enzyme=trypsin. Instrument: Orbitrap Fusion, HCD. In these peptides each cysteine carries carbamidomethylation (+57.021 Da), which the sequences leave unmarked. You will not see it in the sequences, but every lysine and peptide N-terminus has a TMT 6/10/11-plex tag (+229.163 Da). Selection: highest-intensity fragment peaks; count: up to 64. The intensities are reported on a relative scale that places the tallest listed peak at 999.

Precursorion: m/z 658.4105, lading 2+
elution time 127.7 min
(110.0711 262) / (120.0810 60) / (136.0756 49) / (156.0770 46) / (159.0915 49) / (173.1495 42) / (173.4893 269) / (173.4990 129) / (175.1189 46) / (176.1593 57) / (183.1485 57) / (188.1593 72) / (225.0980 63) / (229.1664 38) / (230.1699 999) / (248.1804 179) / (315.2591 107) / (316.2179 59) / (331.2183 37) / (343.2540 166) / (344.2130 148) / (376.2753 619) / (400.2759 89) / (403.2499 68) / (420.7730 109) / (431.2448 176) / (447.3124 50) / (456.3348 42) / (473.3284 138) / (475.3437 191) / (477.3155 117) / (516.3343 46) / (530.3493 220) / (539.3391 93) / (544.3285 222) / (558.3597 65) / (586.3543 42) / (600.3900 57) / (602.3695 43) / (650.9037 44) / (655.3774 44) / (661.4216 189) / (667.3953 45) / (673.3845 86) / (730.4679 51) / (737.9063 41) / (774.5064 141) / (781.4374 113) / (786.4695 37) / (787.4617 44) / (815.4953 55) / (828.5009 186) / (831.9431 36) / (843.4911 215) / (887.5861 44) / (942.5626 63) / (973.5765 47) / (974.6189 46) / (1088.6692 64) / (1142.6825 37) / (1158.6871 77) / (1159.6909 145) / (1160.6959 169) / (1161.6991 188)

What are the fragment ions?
{"y1+": 376.2753, "y2+": 473.3284, "y3+": 530.3493, "y5+": 730.4679, "b1+": 343.2540, "b2+": 400.2759, "b3+": 586.3543, "b4+": 673.3845, "b5+": 786.4695, "b6+": 843.4911, "b4-H2O+": 655.3774, "a1+": 315.2591, "a3+": 558.3597, "a6+": 815.4953, "W immonium": 159.0915, "whole tag": 230.1699}

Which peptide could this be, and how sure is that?
LGWSIGPK
Probability: 99%
Likely also present: LLGSLDIDHNQYK, 3+, precursor 658.71. Ions: b2+ 456.3348, y2+ 539.3391, b4+ 600.3900, y3+ 667.3953, y4+ 781.4374, b6+ 828.5009